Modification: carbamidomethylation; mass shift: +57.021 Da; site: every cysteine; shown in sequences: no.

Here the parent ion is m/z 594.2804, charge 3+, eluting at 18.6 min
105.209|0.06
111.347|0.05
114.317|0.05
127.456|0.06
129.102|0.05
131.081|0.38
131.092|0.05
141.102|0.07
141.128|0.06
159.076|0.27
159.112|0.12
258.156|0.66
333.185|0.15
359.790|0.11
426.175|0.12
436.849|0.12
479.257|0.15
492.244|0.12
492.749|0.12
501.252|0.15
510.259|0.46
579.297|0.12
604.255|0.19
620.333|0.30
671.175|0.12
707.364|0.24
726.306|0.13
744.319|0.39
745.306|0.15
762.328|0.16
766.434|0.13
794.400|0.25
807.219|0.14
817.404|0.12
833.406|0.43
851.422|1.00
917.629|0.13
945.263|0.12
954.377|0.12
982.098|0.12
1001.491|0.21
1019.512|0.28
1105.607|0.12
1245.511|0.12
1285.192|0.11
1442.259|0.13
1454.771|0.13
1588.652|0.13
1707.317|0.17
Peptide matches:
#1 SATSTEANPAGSSSSLGTR (0.90)
Theoretical neutral mass: 1779.8235 Da
Precursor mass error: -2.3 ppm
Share of listed intensity explained: 60%
Bonds covered: 7 of 18
Measured neutral mass: 1779.819 Da
Order not shown by the fragments: S1-A2, T3-N8, P9-A10, S14-L16, G17-R19
Peak identities: a2 = 131.081, b2 = 159.076, y2-H2O = 258.156, y3 = 333.185, y11-H2O(2+) = 501.252, y11(2+) = 510.259, y6 = 620.333, y7 = 707.364, b8-H2O = 744.319, b8-NH3 = 745.306, b8 = 762.328, y8 = 794.400, y9-H2O = 833.406, y9 = 851.422, y11-H2O = 1001.491, y11 = 1019.512

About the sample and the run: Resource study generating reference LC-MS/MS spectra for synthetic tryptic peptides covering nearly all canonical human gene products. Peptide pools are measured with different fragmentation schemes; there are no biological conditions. Sample details: run type: standard. Fragmentation was carried out by HCD. No biological sample was used; the peptides were synthesised.